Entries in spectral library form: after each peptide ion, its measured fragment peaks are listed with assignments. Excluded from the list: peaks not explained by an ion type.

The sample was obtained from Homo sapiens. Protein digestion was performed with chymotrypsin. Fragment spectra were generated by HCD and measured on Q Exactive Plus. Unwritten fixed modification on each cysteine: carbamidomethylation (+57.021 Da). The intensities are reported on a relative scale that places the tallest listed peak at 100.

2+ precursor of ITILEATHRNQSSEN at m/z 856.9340
BEGIN PEAKS
187.144:30 (a2)
197.129:31 (b2-18)
215.139:62 (b2)
227.176:12 (int(IL))
243.135:12 (int(LE))
310.213:95 (b3-18)
328.223:35 (b3)
457.266:18 (int(TILE))
639.354:21 (b11^2)
682.869:14 (b12^2)
683.369:14 (b12^2+i)
684.814:12 (y12-17^2)
693.325:22 (y12^2)
693.827:22 (y12^2+i)
749.867:20 (y13^2)
750.367:21 (y13^2+i)
781.900:13 (b14-18^2)
782.401:16 (b14-17^2)
790.907:28 (b14^2)
791.405:44 (b14^2+i)
834.367:33 (y7)
847.930:22 (precursor-18^2)
848.421:100 (precursor-17^2)
954.402:12 (y8-17)
971.430:39 (y8)
1055.456:14 (y9-17)
1072.477:37 (y9)
1126.488:19 (y10-17)
1143.516:52 (y10)
1255.537:21 (y11-17)
1272.559:46 (y11)
1368.615:13 (y12-17)
1385.645:30 (y12)
END PEAKS
P(correct): 99%

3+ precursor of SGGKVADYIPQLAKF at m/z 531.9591
BEGIN PEAKS
120.081:42 (imm. F)
136.075:49 (imm. Y)
166.086:26 (y1)
294.180:16 (y2)
339.202:44 (int(IPQ))
352.210:81 (y6^2)
365.218:12 (y3)
410.239:40 (int(PQLA))
478.302:22 (y4)
500.282:14 (b6)
538.334:18 (int(PQLAK))
615.308:37 (b7)
703.413:100 (y6)
778.371:97 (b8)
891.455:14 (b9)
END PEAKS
P(correct): 99%

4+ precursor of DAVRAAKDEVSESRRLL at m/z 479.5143
BEGIN PEAKS
159.077:41 (a2)
187.071:16 (b2)
200.139:10 (int(AK))
322.713:53 (y5^2)
414.222:12 (b8^2)
430.750:15 (y7^2)
450.758:15 (y16^4)
451.008:20 (y16^4+i)
475.012:9 (precursor-18^4)
475.260:16 (precursor-17^4)
543.973:11 (y14^3)
544.806:50 (y9^2)
556.322:12 (a6)
576.996:46 (y15^3)
584.315:27 (b6)
600.674:12 (y16^3)
602.320:100 (y10^2)
666.368:13 (y11^2)
END PEAKS
P(correct): 99%